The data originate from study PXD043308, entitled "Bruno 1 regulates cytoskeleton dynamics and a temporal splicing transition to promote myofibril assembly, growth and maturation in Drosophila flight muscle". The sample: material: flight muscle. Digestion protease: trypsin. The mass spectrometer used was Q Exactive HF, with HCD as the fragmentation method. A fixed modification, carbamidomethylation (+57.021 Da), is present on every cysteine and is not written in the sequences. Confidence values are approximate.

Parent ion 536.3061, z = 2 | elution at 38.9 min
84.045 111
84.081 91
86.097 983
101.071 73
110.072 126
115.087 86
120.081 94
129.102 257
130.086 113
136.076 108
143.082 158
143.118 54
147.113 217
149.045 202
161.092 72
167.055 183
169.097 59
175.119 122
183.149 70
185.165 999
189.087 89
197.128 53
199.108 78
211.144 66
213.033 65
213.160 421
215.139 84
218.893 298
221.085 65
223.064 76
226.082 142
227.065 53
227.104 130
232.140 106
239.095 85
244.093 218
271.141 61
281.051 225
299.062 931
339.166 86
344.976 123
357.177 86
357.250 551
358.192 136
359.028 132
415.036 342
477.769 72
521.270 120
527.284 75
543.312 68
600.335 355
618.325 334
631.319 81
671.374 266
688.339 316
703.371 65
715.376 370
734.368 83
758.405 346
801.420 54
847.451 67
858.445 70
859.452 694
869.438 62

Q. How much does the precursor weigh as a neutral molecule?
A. The value is 1070.598 Da, the product of (m/z − 1.00728) and 2.

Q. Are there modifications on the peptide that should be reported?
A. No, none.

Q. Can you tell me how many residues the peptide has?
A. Residues: 11.

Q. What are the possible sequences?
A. VLTSAGGEPLK (prob. 99%)

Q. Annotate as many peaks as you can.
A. 185.165: a2 | 86.097: immonium L/I | 859.452: y9 | 357.250: y3 | 213.160: b2 | 600.335: y6 | 758.405: y8 | 671.374: y7 | 129.102: y1-H2O | 147.113: y1 | 227.104: EP internal | 130.086: y1-NH3 | 84.045: immonium E-H2O | 84.081: immonium K-NH3 | 189.087: TS internal | 215.139: LT internal | 199.108: EP-CO internal | 477.769: y10-H2O++ | 161.092: TS-CO internal | 183.149: PL-CO internal | 543.312: y5 | 211.144: PL internal | 197.128: LT-H2O internal
Likely interfering peptide: QDLPPPGGYK, 2+, precursor 536.28. Ions: 244.093: b2 | 357.177: b3 | 521.270: y5 | 618.325: y6 | 715.376: y7